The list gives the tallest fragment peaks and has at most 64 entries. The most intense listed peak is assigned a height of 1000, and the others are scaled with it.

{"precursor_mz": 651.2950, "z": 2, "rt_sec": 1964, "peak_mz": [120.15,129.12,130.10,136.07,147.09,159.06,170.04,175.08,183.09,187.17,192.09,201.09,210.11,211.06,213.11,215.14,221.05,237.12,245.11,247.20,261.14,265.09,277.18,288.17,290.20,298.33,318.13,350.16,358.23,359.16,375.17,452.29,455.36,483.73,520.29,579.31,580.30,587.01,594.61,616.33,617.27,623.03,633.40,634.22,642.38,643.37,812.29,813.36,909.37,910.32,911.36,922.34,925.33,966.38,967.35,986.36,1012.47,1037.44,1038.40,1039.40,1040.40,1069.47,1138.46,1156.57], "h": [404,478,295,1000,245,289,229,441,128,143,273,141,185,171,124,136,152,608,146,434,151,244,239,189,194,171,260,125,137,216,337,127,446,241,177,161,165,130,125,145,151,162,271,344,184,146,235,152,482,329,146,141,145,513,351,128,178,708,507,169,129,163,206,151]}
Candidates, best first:
  YTAGPYECEIR (firm, 99%)
Mods: none; Molecular formula: C57H84N14O19S; Monoisotopic mass: 1300.5758 Da; Intensity explained: 42%; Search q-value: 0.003; Stretches of unproven order: Y6-E7, C8-E9
Fragment annotation:
175.08,y1
237.12,a2
265.09,b2
288.17,y2
318.13,b3-18
375.17,b4-18
455.36,y7^2
483.73,y8^2
520.29,y4
642.38,prec-18^2
812.29,y6
813.36,y6 isotope
909.37,y7
910.32,y7 isotope
966.38,y8
967.35,y8 isotope
986.36,a9
1037.44,y9
1038.40,y9 isotope
1138.46,y10

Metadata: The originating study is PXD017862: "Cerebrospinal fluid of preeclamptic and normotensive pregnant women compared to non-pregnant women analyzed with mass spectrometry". Sampled organism(s): Homo sapiens. The sample: material: cerebrospinal fluid. Protease for the digest: trypsin. MS/MS on Orbitrap Fusion Lumos, fragmentation by HCD. Fragment m/z values are accurate only to about 0.5.